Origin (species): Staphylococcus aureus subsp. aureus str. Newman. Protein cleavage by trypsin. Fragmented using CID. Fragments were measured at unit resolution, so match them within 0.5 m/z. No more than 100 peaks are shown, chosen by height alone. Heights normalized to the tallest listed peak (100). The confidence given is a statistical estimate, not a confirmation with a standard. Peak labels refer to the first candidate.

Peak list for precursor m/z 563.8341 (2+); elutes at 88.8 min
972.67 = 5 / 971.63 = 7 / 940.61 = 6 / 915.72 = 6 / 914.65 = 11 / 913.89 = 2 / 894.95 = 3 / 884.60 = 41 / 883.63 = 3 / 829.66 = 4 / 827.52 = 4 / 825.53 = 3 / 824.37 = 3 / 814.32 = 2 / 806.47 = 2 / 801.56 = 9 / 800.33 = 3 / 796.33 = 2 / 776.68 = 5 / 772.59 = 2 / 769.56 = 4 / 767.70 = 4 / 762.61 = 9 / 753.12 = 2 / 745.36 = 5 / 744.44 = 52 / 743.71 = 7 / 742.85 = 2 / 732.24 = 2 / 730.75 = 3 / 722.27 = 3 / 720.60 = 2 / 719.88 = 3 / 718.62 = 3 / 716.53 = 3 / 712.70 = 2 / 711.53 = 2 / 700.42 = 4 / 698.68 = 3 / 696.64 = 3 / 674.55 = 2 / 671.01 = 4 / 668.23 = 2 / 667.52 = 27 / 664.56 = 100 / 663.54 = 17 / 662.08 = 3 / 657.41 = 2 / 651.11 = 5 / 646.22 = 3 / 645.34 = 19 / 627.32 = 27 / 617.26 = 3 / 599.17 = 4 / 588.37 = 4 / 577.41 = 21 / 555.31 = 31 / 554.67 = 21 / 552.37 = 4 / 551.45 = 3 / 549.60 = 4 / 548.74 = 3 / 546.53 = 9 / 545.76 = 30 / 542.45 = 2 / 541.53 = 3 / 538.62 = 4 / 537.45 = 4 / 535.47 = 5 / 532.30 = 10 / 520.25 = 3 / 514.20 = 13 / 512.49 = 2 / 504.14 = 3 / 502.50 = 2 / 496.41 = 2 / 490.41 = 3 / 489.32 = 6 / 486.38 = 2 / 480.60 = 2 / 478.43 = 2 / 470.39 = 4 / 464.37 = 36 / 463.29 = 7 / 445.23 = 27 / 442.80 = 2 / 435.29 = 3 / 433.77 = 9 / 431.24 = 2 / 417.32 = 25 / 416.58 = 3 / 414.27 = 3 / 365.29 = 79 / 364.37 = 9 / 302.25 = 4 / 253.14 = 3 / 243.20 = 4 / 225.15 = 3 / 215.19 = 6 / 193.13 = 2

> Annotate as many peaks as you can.
a2	215.19
b2-H2O	225.15
b2	243.20
y3	365.29
y8-H2O^2	433.77
a4	435.29
b4-H2O	445.23
b4	463.29
y4	464.37
b5-H2O	532.30
precursor-H2O^2	555.31
y5	577.41
b6-H2O	645.34
b6-H2O+i	646.22
b6	663.54
y6	664.56
b7-H2O	744.44
b7-H2O+i	745.36
b7	762.61
y7	827.52
y8	884.60

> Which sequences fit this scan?
EIGYSIVPLK(+8)
Certainty: very strong

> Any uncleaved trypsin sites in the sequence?
Zero missed sites.

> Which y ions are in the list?
y3, y4, y5, y6, y7 and y8.

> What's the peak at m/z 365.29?
The peak at m/z 365.29 is y3: the last 3 residues (PLK), charge 1+.

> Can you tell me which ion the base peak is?
At m/z 664.56: y6, corresponding to the last 6 residues (SIVPLK), charge 1+.